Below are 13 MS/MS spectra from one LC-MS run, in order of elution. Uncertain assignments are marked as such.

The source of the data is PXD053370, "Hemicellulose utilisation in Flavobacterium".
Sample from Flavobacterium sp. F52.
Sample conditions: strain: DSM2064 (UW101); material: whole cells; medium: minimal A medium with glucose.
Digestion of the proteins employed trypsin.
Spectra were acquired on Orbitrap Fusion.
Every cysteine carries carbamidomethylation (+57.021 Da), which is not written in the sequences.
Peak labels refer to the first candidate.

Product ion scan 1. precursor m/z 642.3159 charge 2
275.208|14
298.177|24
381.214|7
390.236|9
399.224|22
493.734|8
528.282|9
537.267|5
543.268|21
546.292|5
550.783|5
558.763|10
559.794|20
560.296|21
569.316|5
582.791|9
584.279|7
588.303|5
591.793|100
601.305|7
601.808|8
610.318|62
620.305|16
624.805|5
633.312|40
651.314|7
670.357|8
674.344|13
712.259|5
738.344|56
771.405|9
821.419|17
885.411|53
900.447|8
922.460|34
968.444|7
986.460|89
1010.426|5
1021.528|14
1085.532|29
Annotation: 275.208 [y2 +KK], 390.236 [y3 +D], 537.267 [y4 +M[Oxidation]], 651.314 [y5 +N], 738.344 [y6 +S], 885.411 [y7 +F], 986.460 [y8 +T], 493.734 [y8^2], 1085.532 [y9 +V], 543.268 [y9^2], 591.793 [y10^2 +P], 298.177 [b3 +TPV], 399.224 [b4 +T], 546.292 [b5 +F], 674.344 [y6-CH4SO], 821.419 [y7-CH4SO], 922.460 [y8-CH4SO], 968.444 [y8-H2O], 1021.528 [y9-CH4SO], 559.794 [y10-CH4SO^2], 582.791 [y10-H2O^2], 381.214 [b4-H2O], 528.282 [b5-H2O], 610.318 [p-CH4SO^2], 560.296 [y10-CH4SO^2 iso1]
Candidates: {"TPVTFSNM[Oxidation]DKK": "firm, 99%"}
Monoisotopic mass: 1282.6227 Da
Error: -4.3 ppm

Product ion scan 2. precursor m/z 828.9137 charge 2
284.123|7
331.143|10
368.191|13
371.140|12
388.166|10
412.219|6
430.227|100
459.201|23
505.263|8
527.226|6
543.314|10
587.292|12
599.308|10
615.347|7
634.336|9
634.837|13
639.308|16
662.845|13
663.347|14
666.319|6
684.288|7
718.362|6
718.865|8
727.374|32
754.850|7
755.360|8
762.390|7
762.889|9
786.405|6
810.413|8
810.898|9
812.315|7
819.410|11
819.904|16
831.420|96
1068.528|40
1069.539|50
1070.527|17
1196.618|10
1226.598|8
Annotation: 1068.528 [b9], 786.405 [b7-H2O], 819.904 [p-H2O^2], 1069.539 [b9 iso1]
Candidates: {"FIEAQSKTYDDALR": "tentative, 45%"}
Probable co-eluting peptide: MAQGAKPGEGGQLPGEK (2+), giving 331.143 [b3], 388.166 [b4], 430.227 [y4], 459.201 [b5], 543.314 [y5], 587.292 [b6]

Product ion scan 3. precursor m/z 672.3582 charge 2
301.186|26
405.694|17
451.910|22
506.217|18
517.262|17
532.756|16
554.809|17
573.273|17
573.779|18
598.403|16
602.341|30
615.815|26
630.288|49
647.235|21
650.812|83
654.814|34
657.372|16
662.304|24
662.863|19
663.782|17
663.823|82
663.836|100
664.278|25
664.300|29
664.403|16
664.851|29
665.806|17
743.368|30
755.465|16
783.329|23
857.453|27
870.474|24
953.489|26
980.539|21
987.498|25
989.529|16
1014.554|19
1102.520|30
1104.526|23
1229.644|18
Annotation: 630.288 [y4], 743.368 [y5 +I], 987.498 [y7 +MI], 1102.520 [y8 +D], 663.836 [p-NH3^2]
Candidates: {"KLDMIIYYER": "good, 90%"}
Monoisotopic mass: 1342.6955 Da
Error: +4.7 ppm

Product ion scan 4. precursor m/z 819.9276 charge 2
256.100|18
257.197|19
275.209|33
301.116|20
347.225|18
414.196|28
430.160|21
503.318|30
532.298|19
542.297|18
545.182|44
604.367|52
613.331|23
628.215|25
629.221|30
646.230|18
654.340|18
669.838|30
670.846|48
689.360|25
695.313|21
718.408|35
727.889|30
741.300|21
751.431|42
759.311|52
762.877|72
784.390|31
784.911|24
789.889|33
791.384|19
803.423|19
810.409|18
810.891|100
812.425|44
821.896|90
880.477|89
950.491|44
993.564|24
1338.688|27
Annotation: 347.225 [y3 +SIK], 718.408 [y7], 950.491 [y9 +MT], 613.331 [y11^2 +KF], 670.846 [y12^2 +D], 414.196 [b4], 542.297 [b5 +K], 689.360 [b6 +F]
Candidates: {"ANLDKFMTSVQGSIK": "good, 90%"}
Monoisotopic mass: 1637.8447 Da
Error: -2.5 ppm

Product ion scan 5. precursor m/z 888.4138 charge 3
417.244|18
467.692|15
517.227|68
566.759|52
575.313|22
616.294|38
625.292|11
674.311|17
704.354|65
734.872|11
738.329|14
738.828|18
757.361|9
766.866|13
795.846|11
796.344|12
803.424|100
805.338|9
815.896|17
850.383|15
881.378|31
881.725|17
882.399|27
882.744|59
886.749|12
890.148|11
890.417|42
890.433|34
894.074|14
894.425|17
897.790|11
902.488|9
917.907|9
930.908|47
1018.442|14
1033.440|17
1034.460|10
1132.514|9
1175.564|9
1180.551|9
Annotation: 417.244 [y3 +IER], 575.313 [y5 +SA], 704.354 [y6 +E], 803.424 [y7 +V], 902.488 [y8 +V], 815.896 [y15^2], 805.338 [b7], 467.692 [b8^2 +E], 1033.440 [b9 +V], 517.227 [b9^2], 1132.514 [b10 +V], 566.759 [b10^2], 616.294 [b11^2 +V], 738.329 [b13^2 +DE], 795.846 [b14^2 +D], 881.378 [b16^2 +GN], 930.908 [b17^2 +V], 757.361 [y14-H2O^2], 882.744 [p-NH3^3], 738.828 [b13^2 iso1], 796.344 [b14^2 iso1]
Candidates: {"VM[Oxidation]KDDAEEVVVDEDGNVVESAIER": "firm, 99%"}
Monoisotopic mass: 2662.2280 Da
Error: -3.2 ppm

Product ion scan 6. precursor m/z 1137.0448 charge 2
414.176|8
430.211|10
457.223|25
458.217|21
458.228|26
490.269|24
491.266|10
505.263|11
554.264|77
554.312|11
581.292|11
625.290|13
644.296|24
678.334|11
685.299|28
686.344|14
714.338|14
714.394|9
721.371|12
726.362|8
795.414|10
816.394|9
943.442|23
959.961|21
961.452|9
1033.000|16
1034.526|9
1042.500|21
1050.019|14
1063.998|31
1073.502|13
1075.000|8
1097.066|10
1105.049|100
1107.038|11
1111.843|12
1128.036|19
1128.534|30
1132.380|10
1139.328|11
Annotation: 554.264 [y4], 685.299 [y5 +M], 1033.000 [y17^2], 457.223 [b4], 714.338 [b6 +WA], 943.442 [b8 +TQ], 1042.500 [b9 +V], 721.371 [b13^2], 1063.998 [b18^2], 490.269 [y4-CH4SO], 625.290 [b5-H2O], 686.344 [a6], 1105.049 [p-CH4SO^2], 1128.036 [p-H2O^2], 1128.534 [p-NH3^2]
Candidates: {"AHFTWATQVGDKVFMPYM[Oxidation]K": "firm, 98%"}
Monoisotopic mass: 2272.0809 Da
Error: -2.6 ppm

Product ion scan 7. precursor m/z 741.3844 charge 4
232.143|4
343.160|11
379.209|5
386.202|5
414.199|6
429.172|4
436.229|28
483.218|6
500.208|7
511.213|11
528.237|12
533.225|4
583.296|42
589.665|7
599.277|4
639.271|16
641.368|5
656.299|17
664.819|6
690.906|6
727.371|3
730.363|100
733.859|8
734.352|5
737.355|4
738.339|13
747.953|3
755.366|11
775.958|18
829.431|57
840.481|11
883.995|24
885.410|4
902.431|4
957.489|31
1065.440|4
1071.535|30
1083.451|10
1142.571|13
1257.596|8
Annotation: no assignments
Candidates: not identified

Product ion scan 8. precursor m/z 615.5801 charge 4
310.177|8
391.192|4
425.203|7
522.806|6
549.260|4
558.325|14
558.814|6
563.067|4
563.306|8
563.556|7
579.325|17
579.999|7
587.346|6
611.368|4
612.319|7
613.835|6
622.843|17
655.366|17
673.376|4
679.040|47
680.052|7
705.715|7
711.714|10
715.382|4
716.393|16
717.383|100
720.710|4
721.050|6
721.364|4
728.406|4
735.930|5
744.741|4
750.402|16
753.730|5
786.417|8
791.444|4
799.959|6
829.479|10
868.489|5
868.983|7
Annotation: no assignments
Candidates: no confident match

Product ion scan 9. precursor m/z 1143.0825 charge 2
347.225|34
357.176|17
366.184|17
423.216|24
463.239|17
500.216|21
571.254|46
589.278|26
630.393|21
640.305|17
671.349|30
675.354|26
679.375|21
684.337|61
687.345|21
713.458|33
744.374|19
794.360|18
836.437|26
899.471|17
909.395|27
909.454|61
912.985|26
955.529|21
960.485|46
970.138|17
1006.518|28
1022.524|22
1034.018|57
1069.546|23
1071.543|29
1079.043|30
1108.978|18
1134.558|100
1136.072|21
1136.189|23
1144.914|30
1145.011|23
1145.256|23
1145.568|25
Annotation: 675.354 [y11^2], 899.471 [y15^2], 671.349 [y5-H2O], 571.254 [b5-H2O], 684.337 [b6-H2O], 1134.558 [p-NH3^2], 357.176 [NIE internal]
Candidates: {"MNIETIPHLEVFTAQVWEK": "tentative, 60%"}

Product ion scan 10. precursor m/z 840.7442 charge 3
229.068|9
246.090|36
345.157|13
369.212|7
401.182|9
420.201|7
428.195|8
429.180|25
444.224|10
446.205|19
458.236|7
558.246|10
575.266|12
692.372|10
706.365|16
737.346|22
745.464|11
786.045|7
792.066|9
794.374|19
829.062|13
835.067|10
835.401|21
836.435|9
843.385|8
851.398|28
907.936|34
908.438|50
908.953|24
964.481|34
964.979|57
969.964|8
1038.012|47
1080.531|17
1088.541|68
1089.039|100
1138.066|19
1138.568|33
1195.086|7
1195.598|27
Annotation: 737.346 [y12^2], 794.374 [y13^2 +N], 851.398 [y14^2 +N], 907.936 [y15^2 +L], 964.481 [y16^2 +L], 1038.012 [y17^2 +F], 1088.541 [y18^2 +T], 1138.066 [y19^2 +V], 1195.086 [y20^2 +N], 246.090 [b2 +MN], 345.157 [b3 +V], 446.205 [b4 +T], 706.365 [b6 +FL], 229.068 [b2-NH3], 428.195 [b4-H2O], 429.180 [b4-NH3], 575.266 [b5-H2O], 835.067 [p-NH3^3], 835.401 [p-NH3^3 iso1], 908.438 [y15^2 iso1], 964.979 [y16^2 iso1], 1089.039 [y18^2 iso1], 1138.568 [y19^2 iso1]
Candidates: {"MNVTFLLNNPEHTETFDALWK": "good, 90%"}
Monoisotopic mass: 2519.2155 Da
Error: -1.9 ppm

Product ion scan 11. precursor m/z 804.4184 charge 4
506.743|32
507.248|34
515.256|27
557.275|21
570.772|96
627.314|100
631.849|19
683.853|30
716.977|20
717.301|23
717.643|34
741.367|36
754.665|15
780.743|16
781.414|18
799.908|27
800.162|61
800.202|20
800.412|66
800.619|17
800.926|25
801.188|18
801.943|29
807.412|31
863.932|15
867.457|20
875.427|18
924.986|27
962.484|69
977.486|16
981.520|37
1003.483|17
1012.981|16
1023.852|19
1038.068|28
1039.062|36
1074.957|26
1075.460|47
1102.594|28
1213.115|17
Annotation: 801.943 [y14^2], 867.457 [y15^2 +M], 924.986 [y16^2 +D], 981.520 [y17^2 +L], 1038.068 [y18^2 +I], 780.743 [y20^3 +HQ], 875.427 [b7], 506.743 [b8^2 +H], 570.772 [b9^2 +Q], 627.314 [b10^2 +I], 683.853 [b11^2 +L], 741.367 [b12^2 +D], 977.486 [b16^2], 515.256 [b4-NH3], 799.908 [p-H2O^4], 800.162 [p-NH3^4], 507.248 [b8^2 iso1], 800.412 [p-NH3^4 iso1]
Candidates: {"FRLDEVDHQILDMLIDNTRVPFTDIAK": "good, 90%"}
Monoisotopic mass: 3213.6492 Da
Error: -1.5 ppm

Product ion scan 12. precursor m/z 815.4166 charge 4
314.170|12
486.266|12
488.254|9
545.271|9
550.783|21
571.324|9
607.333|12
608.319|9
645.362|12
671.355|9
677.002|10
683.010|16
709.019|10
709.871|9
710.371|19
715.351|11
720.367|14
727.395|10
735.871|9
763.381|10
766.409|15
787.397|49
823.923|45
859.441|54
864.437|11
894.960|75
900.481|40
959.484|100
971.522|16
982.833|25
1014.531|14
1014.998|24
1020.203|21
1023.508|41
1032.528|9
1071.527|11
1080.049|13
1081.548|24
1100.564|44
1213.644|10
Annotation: 1032.528 [y9], 709.871 [y13^2], 766.409 [y14^2 +L], 823.923 [y15^2 +D], 859.441 [y16^2 +A], 894.960 [y17^2 +A], 959.484 [y18^2 +E], 1023.508 [y19^2 +Q], 1080.049 [y20^2 +L], 720.367 [y20^3], 763.381 [y21^3 +E], 1020.203 [y28^3], 314.170 [b3 +AEI], 787.397 [b7], 900.481 [b8 +I], 971.522 [b9 +A], 486.266 [b9^2], 1100.564 [b10 +E], 550.783 [b10^2], 1213.644 [b11 +L], 607.333 [b11^2], 671.355 [b12^2 +Q], 735.871 [b13^2 +E], 864.437 [b16^2 +AAD], 1014.531 [y9-H2O], 1014.998 [y19-NH3^2], 1071.527 [y20-NH3^2], 488.254 [IMDK internal]
Candidates: {"AEIMDKVIAELQEAADLMLAADDKNVTVNK": "good, 90%"}
Monoisotopic mass: 3257.6523 Da
Error: -4.6 ppm

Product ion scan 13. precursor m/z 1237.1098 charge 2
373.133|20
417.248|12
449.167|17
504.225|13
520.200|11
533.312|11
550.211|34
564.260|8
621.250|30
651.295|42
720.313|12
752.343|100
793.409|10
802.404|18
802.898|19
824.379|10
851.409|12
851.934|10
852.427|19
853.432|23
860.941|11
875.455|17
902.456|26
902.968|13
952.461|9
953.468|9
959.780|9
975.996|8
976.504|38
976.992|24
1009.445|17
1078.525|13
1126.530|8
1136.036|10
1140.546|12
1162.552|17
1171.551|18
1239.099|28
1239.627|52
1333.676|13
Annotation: no assignments
Candidates: none found
Several fragments fit a peptide of similar m/z: FVITATGGQTDQISTTVTFDADAI (2+), giving 651.295 [y6], 752.343 [y7], 851.409 [y8], 952.461 [y9], 976.504 [b10], 1140.546 [y11]